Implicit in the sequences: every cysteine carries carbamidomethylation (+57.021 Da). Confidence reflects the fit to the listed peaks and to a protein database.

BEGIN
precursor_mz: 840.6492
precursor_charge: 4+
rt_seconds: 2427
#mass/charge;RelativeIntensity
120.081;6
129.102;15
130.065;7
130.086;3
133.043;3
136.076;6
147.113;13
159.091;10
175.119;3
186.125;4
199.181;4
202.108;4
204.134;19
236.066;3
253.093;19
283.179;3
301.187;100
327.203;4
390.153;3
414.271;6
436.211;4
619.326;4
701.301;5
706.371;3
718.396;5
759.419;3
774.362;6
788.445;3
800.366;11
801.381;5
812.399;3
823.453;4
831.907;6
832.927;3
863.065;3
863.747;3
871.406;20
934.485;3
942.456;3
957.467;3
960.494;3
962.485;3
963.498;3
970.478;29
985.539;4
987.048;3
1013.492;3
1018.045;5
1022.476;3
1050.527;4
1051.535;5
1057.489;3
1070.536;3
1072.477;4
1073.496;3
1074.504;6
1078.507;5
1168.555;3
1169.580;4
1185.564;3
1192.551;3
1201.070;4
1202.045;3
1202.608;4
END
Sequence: DHPFGFVAVPTKNPDGTMNLM(+15.99)NWECAIPGK (uncertain, 50%); alternatively DHPFGFVAVPTKNPDGTM(+15.99)NLMNWECAIPGK (outside chance, 35%)
Same sequence; the site is what is uncertain.
Taxon: Homo sapiens
Fragment ions under the best match: 120.081 is F immonium, 129.102 is y(1)-H2O, 130.086 is y(1)-NH3, 133.043 is C(cam) immonium, 147.113 is y(1), 159.091 is W immonium, 186.125 is y(2)-H2O, 204.134 is y(2), 253.093 is b(2), 283.179 is y(3)-H2O, 301.187 is y(3), 327.203 is internal PTK, 414.271 is y(4), 436.211 is b(8)^2, 619.326 is internal PFGFVA, 701.301 is b(6), 800.366 is b(7), 831.907 is b(16)-NH3^2, 871.406 is b(8), 942.456 is y(8)-H2O, 970.478 is b(9), 1074.504 is y(9)

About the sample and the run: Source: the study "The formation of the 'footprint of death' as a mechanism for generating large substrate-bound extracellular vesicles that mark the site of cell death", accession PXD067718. Sample organism: Homo sapiens. The sample: strain: A431; treatment: BH3-mimetic cocktail (ABT-737 plus S63845); dose: 2.5 µM ABT-737, 0.5 µM S63845. Proteins were proteolysed with trypsin. Fragmentation by HCD; spectra measured on Orbitrap Eclipse.